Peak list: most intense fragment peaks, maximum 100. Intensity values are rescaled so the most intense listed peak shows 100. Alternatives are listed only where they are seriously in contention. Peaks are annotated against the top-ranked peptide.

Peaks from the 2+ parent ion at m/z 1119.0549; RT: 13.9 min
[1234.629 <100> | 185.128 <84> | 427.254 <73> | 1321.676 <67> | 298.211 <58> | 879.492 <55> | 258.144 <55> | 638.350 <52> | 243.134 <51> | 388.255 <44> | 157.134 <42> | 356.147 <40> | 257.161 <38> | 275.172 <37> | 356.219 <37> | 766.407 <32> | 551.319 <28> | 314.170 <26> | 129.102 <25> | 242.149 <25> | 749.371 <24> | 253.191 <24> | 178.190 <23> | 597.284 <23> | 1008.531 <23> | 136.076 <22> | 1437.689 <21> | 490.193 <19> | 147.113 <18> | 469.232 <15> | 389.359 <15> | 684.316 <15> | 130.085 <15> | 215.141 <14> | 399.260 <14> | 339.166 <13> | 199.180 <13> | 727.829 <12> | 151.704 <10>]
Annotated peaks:
ion	m/z
y1	147.11
y2	275.17
y3	388.26
y4	551.32
y5	638.35
y6	766.41
y7	879.49
y8	1008.53
y10	1234.63
b2	185.13
b3	298.21
b4	427.25
y1-H2O	129.10
y1-NH3	130.09
y2-H2O	257.16
y2-NH3	258.14
a2	157.13
a4	399.26
internal IE-CO	215.14
internal LQ	242.15
internal IE	243.13
internal PEE	356.15
internal LIE	356.22
internal PEEL	469.23
internal LNM[Oxidation]D	490.19
internal PEELQ	597.28
internal PEELQS	684.32
Y immonium	136.08
Sequence: ALIELNM[Oxidation]DSPEELQSYIQK
Est. probability: 0.99
Mass error: +0.9 ppm
Intensity explained: 81%
Backbone bonds with an ion: 12 of 18
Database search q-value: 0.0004
Observed mass: 2236.095 Da
Order not shown by the fragments: A1-L2, L5-S9, P10-E11

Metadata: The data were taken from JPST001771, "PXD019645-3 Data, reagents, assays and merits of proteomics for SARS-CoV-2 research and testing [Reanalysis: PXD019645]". Experimental condition: material: cells. Protein cleavage by trypsin. These spectra were measured on Orbitrap Fusion Lumos.